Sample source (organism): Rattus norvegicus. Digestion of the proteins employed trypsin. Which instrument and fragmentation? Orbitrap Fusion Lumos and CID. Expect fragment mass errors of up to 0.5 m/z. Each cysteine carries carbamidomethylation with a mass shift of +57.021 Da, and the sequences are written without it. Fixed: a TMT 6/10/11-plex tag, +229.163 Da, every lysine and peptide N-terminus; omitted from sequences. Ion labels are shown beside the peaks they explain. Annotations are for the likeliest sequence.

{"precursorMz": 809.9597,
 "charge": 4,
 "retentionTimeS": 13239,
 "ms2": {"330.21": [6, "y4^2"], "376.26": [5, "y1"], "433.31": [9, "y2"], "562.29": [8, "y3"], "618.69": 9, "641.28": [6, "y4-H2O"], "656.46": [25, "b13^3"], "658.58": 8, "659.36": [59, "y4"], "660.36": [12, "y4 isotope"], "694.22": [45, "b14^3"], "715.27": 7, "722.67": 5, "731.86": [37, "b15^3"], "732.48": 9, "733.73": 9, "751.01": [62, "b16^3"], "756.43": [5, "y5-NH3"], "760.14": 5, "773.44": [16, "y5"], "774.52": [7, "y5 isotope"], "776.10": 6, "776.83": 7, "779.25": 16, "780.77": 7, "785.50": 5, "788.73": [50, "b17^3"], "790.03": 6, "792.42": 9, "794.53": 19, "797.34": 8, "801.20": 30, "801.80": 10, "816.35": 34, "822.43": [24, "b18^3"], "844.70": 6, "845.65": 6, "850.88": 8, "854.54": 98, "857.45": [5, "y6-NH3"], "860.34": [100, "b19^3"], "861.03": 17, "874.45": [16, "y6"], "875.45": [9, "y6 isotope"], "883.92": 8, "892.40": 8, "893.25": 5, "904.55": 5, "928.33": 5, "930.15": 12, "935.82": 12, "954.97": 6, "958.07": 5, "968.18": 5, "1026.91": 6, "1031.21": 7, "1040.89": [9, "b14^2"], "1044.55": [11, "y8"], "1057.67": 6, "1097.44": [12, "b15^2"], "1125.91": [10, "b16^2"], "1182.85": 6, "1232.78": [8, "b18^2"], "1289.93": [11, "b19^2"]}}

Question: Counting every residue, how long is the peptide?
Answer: 23 amino acid residues.

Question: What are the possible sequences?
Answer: LAKEEGWLAEHMLILGITNPEGK, 99%

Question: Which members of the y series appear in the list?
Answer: y1, y2, y3, y4, y5, y6 and y8.

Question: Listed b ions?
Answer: b13, b14, b15, b16, b17, b18 and b19.

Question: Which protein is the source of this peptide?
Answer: Phosphoenolpyruvate carboxykinase, cytosolic [GTP] (Pck1, P07379), residues 254 to 276.

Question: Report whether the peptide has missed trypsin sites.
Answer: The count is 1, after K3.